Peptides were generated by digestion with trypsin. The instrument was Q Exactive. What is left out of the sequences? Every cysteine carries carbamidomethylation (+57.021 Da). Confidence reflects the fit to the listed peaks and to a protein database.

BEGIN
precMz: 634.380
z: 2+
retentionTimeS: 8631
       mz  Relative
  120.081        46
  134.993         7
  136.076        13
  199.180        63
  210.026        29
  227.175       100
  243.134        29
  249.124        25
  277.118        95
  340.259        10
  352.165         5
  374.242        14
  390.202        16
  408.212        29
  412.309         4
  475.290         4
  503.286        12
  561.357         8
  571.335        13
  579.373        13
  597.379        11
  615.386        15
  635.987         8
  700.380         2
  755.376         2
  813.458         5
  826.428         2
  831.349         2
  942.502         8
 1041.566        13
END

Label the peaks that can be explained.
a2	199.180
b2	227.175
y4	571.335
y5	700.380
y6	813.458
y7	942.502
y8	1041.566

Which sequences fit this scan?
ILVELEPWLR
Estimated probability: 90%

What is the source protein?
Phorbol-ester/DAG-type domain-containing protein (nse-1, P91501), residues 224 to 233.

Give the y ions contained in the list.
y4, y5, y6, y7 and y8.

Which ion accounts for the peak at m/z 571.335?
That peak, m/z 571.335, is y4: the last 4 residues (PWLR), charge 1+.